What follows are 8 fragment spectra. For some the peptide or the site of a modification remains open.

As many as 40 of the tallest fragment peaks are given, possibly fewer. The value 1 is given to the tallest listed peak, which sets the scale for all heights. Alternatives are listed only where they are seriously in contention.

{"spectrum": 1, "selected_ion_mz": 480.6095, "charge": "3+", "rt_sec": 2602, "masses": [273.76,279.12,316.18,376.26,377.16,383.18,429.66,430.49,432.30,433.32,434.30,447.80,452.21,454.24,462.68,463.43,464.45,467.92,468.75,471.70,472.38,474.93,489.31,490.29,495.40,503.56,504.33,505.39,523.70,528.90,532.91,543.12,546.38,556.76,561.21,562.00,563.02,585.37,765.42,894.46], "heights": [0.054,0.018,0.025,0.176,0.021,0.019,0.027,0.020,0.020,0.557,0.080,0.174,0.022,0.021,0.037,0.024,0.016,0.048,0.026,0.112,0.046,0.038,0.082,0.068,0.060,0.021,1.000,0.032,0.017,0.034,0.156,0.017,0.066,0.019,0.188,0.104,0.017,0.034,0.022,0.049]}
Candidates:
#1 K[TMT6plex]YDEELGK[TMT6plex] (confidence 50%)
#2 [TMT6plex]-KYDEELGK[TMT6plex] (confidence 25%)
#3 none of these (confidence 25%)
Peak annotations under the best match: 273.76 is y3++, 376.26 is y1, 377.16 is y1 iso1, 433.32 is y2, 434.30 is y2 iso1, 447.80 is b5++, 504.33 is b6++, 532.91 is b7++ or y7-H2O++, 546.38 is y3, 765.42 is b4, 894.46 is b5

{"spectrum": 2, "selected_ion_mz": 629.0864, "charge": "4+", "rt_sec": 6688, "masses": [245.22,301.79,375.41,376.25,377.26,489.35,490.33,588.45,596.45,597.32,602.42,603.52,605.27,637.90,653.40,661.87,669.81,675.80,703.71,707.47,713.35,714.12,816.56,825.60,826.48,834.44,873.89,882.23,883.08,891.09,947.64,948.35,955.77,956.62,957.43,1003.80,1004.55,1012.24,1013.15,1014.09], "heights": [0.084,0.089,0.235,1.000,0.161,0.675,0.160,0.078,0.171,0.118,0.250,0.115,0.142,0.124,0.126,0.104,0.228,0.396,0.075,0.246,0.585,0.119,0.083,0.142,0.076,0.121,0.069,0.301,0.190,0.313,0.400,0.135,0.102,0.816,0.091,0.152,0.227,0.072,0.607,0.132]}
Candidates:
#1 [TMT6plex]-QMVDMLVESSSNVEMILK[TMT6plex] selected as M+2 (confidence 45%)
#2 [TMT6plex]-QMVDMLVESSSN[Deamidated]VEMILK[TMT6plex] selected as M+1 (confidence 35%)
#3 none of these (confidence 20%)
Peak annotations under the best match: 245.22 is y2++ or b2++, 301.79 is y3++, 376.25 is y1, 377.26 is y1 iso1, 489.35 is y2, 490.33 is y2 iso1, 602.42 is y3, 603.52 is y3 iso1, 675.80 is b10++, 816.56 is b13-H2O++, 825.60 is b13++, 834.44 is b5, 947.64 is b6, 955.77 is b15++

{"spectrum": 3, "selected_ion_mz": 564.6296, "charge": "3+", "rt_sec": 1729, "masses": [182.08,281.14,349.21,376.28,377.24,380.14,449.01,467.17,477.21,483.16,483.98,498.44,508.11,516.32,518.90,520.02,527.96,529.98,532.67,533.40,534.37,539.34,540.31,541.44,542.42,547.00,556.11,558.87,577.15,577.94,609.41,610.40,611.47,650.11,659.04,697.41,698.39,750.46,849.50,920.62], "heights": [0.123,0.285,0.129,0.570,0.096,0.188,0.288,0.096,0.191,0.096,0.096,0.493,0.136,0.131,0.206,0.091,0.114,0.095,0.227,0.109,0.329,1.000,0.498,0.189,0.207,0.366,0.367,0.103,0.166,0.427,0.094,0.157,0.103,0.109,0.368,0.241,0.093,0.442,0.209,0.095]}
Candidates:
#1 VAAQC[Carbamidomethyl]SHAAVSAYK[TMT6plex] (confidence 99%)
Modifications: carbamidomethylation on C5 and a TMT 6/10/11-plex tag on K14 | Chemical formula: C70[13C]4H119N20[15N]O22S | Error: +0.3 ppm | Share of listed intensity explained: 43%
Peak annotations: 349.21 is y4++, 376.28 is y1, 377.24 is y1 iso1, 449.01 is b9++, 498.44 is b10++, 508.11 is y12+++, 539.34 is y2, 558.87 is p-H2O+++, 577.15 is b12++, 610.40 is y3, 659.04 is b13++, 697.41 is y4, 698.39 is y4 iso1, 849.50 is y6-H2O

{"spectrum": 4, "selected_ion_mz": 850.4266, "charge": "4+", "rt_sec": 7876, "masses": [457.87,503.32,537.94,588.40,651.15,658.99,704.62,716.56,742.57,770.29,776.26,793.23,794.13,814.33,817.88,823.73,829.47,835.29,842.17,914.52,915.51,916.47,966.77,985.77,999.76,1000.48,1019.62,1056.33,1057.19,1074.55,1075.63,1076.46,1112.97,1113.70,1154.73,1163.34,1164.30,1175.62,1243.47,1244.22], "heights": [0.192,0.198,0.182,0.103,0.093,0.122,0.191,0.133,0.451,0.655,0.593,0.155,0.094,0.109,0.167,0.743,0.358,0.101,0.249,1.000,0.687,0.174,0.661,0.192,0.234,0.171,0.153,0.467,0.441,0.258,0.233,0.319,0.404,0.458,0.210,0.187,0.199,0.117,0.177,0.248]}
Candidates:
#1 SK[TMT6plex]DYEFMWNPHLGYILTC[Carbamidomethyl]PSNLGTGLR (confidence 90%)
Modifications: a TMT 6/10/11-plex tag on K2 and carbamidomethylation on C18 | Chemical formula: C151[13C]4H233N38[15N]O43S2 | Error: -0.5 ppm | Share of listed intensity explained: 41%
Peak annotations: 457.87 is y9++, 503.32 is y5, 537.94 is y10++, 588.40 is y11++, 658.99 is b8++, 704.62 is b15+++, 829.47 is b18+++, 914.52 is y9, 915.51 is y9 iso1, 999.76 is b14++ or b6, 1056.33 is b15++, 1074.55 is y10, 1112.97 is b16++, 1163.34 is b17++, 1175.62 is y11, 1243.47 is b18++

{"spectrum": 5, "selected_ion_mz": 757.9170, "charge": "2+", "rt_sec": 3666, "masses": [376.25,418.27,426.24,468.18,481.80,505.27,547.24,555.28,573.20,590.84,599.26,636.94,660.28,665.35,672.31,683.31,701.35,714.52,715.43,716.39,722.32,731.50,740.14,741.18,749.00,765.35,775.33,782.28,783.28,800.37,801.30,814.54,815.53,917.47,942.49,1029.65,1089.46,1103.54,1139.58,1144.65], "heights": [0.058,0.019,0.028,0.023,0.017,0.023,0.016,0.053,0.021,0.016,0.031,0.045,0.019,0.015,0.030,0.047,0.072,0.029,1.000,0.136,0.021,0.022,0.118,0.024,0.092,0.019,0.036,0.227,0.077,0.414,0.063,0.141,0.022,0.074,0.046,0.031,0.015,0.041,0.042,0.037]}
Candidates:
#1 EIQDSQVPLEK[TMT6plex] (confidence 99%)
Modifications: a TMT 6/10/11-plex tag on K11 | Chemical formula: C63[13C]4H112N15[15N]O23 | Error: +0.2 ppm | Share of listed intensity explained: 80%
Peak annotations: 376.25 is y1, 468.18 is b4-H2O, 505.27 is y2, 555.28 is b5-H2O, 573.20 is b5, 636.94 is y9++, 683.31 is b6-H2O, 701.35 is b6, 715.43 is y4, 716.39 is y4 iso1, 749.00 is p-H2O++, 782.28 is b7-H2O, 800.37 is b7, 801.30 is b7 iso1, 814.54 is y5, 815.53 is y5 iso1, 942.49 is y6, 1029.65 is y7, 1139.58 is b10, 1144.65 is y8

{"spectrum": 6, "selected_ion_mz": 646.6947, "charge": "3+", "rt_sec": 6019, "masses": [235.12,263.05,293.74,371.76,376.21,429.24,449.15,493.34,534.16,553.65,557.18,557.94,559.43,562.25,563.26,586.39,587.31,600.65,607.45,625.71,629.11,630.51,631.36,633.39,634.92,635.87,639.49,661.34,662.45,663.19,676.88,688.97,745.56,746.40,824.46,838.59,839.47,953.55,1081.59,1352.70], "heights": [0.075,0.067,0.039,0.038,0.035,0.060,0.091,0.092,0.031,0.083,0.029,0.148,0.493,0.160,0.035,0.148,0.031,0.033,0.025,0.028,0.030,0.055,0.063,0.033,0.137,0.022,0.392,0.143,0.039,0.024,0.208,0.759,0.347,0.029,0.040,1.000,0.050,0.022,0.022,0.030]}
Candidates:
#1 YVWLVYEQDRPLK[TMT6plex] (confidence 99%)
Modifications: a TMT 6/10/11-plex tag on K13 | Chemical formula: C90[13C]4H141N20[15N]O23 | Error: +0.5 ppm | Share of listed intensity explained: 90%
Peak annotations: 235.12 is a2, 263.05 is b2, 293.74 is y3++, 371.76 is y4++, 376.21 is y1, 429.24 is y5++, 449.15 is b3, 493.34 is y6++, 553.65 is y11-H2O+++ or y11-NH3+++, 557.94 is y7++, 559.43 is y11+++, 562.25 is b4, 563.26 is b4 iso1, 586.39 is y3, 587.31 is y3 iso1, 630.51 is y8-H2O++, 633.39 is a5, 639.49 is y8++, 661.34 is b5, 662.45 is b5 iso1, 676.88 is b10++, 688.97 is y9++, 745.56 is y10++, 824.46 is b6, 838.59 is y11++, 953.55 is b7, 1081.59 is b8, 1352.70 is b10

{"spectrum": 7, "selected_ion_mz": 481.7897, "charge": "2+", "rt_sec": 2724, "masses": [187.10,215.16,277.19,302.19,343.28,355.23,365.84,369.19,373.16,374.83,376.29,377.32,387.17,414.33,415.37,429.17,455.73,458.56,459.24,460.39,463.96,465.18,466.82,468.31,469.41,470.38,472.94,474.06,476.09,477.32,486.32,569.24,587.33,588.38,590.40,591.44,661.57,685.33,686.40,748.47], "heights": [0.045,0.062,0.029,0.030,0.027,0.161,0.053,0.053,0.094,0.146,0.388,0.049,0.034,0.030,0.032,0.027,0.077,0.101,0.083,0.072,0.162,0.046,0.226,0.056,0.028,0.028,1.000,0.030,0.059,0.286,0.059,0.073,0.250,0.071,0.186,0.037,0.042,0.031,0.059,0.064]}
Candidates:
#1 DVSALTK[TMT6plex] (confidence 98%)
Modifications: a TMT 6/10/11-plex tag on K7 | Chemical formula: C39[13C]4H76N9[15N]O14 | Error: +0.2 ppm | Share of listed intensity explained: 73%
Peak annotations: 187.10 is a2, 215.16 is b2, 302.19 is b3, 355.23 is b4-H2O, 373.16 is b4, 374.83 is y5++, 376.29 is y1, 377.32 is y1 iso1, 459.24 is y2-H2O, 468.31 is b5-H2O, 472.94 is p-H2O++, 477.32 is y2, 486.32 is b5, 569.24 is b6-H2O, 587.33 is b6, 588.38 is b6 iso1, 590.40 is y3, 591.44 is y3 iso1, 661.57 is y4, 748.47 is y5

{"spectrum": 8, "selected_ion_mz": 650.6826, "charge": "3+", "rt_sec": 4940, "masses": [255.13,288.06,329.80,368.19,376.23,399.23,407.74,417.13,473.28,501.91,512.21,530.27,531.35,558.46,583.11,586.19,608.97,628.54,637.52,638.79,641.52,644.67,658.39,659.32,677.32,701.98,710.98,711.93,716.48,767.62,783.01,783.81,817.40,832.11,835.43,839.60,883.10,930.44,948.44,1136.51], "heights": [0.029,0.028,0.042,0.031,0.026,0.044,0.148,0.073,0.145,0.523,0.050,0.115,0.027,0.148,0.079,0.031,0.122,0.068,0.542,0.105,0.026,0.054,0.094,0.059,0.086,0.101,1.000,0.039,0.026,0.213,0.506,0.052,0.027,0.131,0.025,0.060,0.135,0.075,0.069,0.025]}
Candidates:
#1 TGEEIFGTIGMRPNAK[TMT6plex] (confidence 99%)
Modifications: a TMT 6/10/11-plex tag on K16 | Chemical formula: C82[13C]4H141N22[15N]O26S | Error: +0.8 ppm | Share of listed intensity explained: 76%
Peak annotations: 288.06 is b3, 329.80 is y4++, 376.23 is y1, 399.23 is b4-H2O, 407.74 is y5++, 417.13 is b4, 473.28 is y6++, 501.91 is y7++, 530.27 is b5, 531.35 is b5 iso1, 558.46 is y8++, 608.97 is y9++, 628.54 is y10-H2O++, 637.52 is y10++, 644.67 is p-H2O+++, 658.39 is y4, 677.32 is b6, 701.98 is y11-H2O++, 710.98 is y11++, 767.62 is y12++, 817.40 is b8-H2O, 832.11 is y13++, 835.43 is b8, 930.44 is b9-H2O, 948.44 is b9, 1136.51 is b11

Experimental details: Taxon: Homo sapiens. Live SH-SY5Y cells treated with probe (5 µM) ± competitor (25 µM) 30 min; lysis, CuAAC click to biotin-azide, MeOH/CHCl3 precipitation, reduction/alkylation, streptavidin enrichment, on-bead trypsin digestion, TMT labelling, fractionation; Orbitrap Fusion Lumos. Digestion protease: trypsin. The instrument was Orbitrap Fusion Lumos, and the fragmentation method was CID. Expect fragment mass errors of up to 0.5 m/z.